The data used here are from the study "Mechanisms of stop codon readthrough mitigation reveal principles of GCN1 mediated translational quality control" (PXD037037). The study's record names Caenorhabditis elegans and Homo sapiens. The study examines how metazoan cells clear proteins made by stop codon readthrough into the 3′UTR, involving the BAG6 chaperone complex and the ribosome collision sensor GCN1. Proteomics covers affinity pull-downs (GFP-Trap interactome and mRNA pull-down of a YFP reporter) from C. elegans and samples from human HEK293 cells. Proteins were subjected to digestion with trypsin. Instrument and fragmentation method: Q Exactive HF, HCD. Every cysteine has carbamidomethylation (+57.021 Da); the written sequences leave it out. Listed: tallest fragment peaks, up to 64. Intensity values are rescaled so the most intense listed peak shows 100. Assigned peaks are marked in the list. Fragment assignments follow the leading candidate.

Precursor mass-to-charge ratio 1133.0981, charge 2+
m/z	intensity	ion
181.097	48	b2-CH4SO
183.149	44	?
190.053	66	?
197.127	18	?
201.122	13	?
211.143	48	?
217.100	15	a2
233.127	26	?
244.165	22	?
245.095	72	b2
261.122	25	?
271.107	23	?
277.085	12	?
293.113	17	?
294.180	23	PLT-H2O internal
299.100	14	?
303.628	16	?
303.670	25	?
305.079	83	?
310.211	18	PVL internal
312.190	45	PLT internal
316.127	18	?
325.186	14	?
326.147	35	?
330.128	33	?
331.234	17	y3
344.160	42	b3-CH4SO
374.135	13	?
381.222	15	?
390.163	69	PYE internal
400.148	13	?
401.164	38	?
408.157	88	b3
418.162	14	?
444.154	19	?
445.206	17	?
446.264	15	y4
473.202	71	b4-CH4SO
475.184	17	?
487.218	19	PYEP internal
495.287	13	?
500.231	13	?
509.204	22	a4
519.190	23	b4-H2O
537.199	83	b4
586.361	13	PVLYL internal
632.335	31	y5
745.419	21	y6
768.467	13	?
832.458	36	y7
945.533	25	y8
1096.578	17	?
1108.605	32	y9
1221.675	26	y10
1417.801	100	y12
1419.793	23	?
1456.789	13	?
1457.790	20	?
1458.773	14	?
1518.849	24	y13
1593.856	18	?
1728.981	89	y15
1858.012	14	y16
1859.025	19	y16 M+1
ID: M[Oxidation]PYEPLTPVLYLSLWDALK
Confidence: 0.99
Modified residues: oxidation on M1
Elemental formula: C109H165N21O29S
Matched intensity: 57%
Protein: Beta-galactosidase-1-like protein 2 (GLB1L2, Q8IW92)
Protein positions: 383-401
Organism: Homo sapiens
Measured neutral mass: 2264.182 Da